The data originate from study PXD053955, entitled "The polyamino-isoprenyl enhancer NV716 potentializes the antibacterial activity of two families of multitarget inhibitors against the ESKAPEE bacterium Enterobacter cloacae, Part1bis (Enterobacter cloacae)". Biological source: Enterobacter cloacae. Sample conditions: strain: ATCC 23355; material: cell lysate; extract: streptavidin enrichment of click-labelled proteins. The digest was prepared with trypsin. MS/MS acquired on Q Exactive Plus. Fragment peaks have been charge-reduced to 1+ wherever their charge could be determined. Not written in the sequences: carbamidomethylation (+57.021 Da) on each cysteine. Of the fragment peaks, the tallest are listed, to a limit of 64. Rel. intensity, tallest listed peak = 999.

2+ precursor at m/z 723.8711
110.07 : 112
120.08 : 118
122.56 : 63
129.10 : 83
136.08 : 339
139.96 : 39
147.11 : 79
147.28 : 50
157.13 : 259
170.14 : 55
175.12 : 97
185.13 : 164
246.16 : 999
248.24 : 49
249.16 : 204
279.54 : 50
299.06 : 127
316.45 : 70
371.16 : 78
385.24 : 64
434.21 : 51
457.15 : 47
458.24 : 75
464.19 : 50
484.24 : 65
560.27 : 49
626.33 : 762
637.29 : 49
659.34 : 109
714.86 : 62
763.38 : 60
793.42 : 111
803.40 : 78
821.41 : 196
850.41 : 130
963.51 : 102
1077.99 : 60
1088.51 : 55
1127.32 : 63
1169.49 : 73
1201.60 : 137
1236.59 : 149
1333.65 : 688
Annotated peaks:
  175.12 y1
  246.16 y2
  458.24 y4
  626.33 y6
  763.38 y7
  850.41 y8
  963.51 y9
  1236.59 y12
  1333.65 y13
  484.24 b5
  821.41 b8
  1201.60 b12
  803.40 b8-H2O
  793.42 a8
  714.86 p-H2O(2+)
  371.16 internal PGSE
  110.07 immonium H
Call: LPGSEISHPAPDAR
Confidence: very high
Modifications: none
Elemental formula: C62H99N19O21
Share of listed intensity explained: 62%
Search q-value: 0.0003
Protein match: FliM/FliN family flagellar motor switch protein (HWQ14_14635, A0A7H8UFY8)
Protein positions: 24-37
Measured neutral mass: 1445.728 Da
Order not fixed by the main ion series: G3-E5, P9-A10, P11-D12